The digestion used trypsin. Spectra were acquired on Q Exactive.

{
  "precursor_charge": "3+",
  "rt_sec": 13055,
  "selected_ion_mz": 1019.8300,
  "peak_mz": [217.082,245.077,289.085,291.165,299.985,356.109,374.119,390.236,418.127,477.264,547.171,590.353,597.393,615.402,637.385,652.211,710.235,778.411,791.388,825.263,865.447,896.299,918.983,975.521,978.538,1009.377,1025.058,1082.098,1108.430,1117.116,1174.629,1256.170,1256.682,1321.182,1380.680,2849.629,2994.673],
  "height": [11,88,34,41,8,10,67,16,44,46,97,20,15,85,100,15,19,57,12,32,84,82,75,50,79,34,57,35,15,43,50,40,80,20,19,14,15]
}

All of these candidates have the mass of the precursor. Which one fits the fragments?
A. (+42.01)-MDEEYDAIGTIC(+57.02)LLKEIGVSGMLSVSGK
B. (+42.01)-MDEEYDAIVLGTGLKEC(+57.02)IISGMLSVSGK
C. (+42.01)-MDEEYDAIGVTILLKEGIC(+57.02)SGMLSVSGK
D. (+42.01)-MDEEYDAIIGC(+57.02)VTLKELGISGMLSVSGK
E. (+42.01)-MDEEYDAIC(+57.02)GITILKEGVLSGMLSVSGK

Option: B; peptide: (+42.01)-MDEEYDAIVLGTGLKEC(+57.02)IISGMLSVSGK. Totals of matched b and y ions: 17 for A, 21 for B, 17 for C, 18 for D and 18 for E.

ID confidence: near certain, 99%
Ions assigned: int DE-CO = 217.082, int DE = 245.077, b2 = 289.085, y3 = 291.165, int DEE-H2O = 356.109, int DEE = 374.119, y4 = 390.236, b3 = 418.127, y5 = 477.264, b4 = 547.171, y6 = 590.353, b5 = 710.235, y8 = 778.411, b6 = 825.263, y9 = 865.447, b7 = 896.299, y18 2+ = 918.983, y19 2+ = 975.521, y10 = 978.538, b8 = 1009.377, y20 2+ = 1025.058, y22 2+ = 1117.116, y23 2+ = 1174.629, y24 2+ = 1256.170, y24 2+ 13C = 1256.682, y13 = 1380.680